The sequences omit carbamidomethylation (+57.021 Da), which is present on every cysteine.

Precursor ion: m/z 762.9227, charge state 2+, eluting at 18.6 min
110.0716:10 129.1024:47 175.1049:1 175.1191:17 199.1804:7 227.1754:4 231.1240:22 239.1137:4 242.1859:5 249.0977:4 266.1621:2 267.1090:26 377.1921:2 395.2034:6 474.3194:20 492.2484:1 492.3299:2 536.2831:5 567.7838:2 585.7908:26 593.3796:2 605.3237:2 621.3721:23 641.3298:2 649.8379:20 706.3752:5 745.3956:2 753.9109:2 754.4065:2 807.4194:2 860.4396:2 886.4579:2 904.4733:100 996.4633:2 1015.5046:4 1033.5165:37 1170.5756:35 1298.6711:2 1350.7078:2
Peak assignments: y1 = 175.1191, y5 = 605.3237, y6 = 706.3752, y7 = 807.4194, y8 = 904.4733, y9 = 1033.5165, y10 = 1170.5756, y10 2+ = 585.7908, y11 = 1298.6711, y11 2+ = 649.8379, b2 = 227.1754, b4 = 492.3299, b5 = 621.3721, y8-H2O = 886.4579, y9-H2O = 1015.5046, y11-NH3 2+ = 641.3298, b4-H2O = 474.3194, a2 = 199.1804, a5 = 593.3796, precursor-H2O 2+ = 753.9109, precursor-NH3 2+ = 754.4065, int. HE-CO = 239.1137, int. LK = 242.1859, int. HE-H2O = 249.0977, int. KH = 266.1621, int. HE = 267.1090, int. KHE-H2O = 377.1921, int. KHE = 395.2034, H immonium = 110.0716
Possible sequences:
* LLKHEPTTLTTDR (0.99)
Mods: none; Chemical formula: C66H113N19O22; Calculated mass: 1523.8308 Da; Precursor mass error: +0.1 ppm; Intensity explained: 81%; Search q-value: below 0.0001; Protein: Tyrosinase (Monophenol monooxygenase) (FRAAL0531, Q0RT95); Location: 24-36; Organism: Frankia alni; Precursor neutral mass: 1523.831 Da; Residues whose order the peaks leave open: L9-D12

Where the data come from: This one is from Frankia alni ACN14a. The sample: strain: ACN14a. The proteins were cleaved with trypsin. Instrument of acquisition: Q Exactive.